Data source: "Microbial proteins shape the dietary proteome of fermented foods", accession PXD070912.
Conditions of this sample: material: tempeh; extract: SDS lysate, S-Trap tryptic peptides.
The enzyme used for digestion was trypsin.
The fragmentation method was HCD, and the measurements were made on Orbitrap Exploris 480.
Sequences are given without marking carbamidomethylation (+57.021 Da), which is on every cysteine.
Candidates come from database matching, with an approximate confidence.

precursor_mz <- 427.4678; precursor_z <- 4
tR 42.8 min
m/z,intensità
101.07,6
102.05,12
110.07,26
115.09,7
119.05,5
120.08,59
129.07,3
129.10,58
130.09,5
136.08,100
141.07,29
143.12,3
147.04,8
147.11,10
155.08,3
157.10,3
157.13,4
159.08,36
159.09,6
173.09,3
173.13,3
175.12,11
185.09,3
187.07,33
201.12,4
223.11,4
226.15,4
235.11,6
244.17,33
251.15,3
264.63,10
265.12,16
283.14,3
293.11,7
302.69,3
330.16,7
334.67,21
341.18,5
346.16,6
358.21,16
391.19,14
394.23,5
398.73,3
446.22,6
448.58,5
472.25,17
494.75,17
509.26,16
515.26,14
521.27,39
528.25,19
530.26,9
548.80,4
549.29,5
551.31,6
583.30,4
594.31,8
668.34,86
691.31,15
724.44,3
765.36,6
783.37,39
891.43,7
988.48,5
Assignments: {"y1": 175.12, "y3": 391.19, "y4": 528.25, "y4²⁺": 264.63, "y5": 691.31, "y5²⁺": 346.16, "y7": 891.43, "y7²⁺": 446.22, "y8": 988.48, "y8²⁺": 494.75, "y8³⁺": 330.16, "y9²⁺": 530.26, "y10²⁺": 594.31, "y12³⁺": 448.58, "y13³⁺": 472.25, "y14³⁺": 515.26, "b2": 293.11, "a2": 265.12, "imm. E": 102.05, "imm. H": 110.07, "imm. Y": 136.08}
Candidates:
#1 YEAGVKAPSIYHSER - 99%
PTMs: none | Molecular formula: C76H115N21O24 | Theoretical neutral mass: 1705.8424 Da | Error: -0.2 ppm | Explained intensity: 35% | Bonds covered: 11 of 14 | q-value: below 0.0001 | Observed mass: 1705.842 Da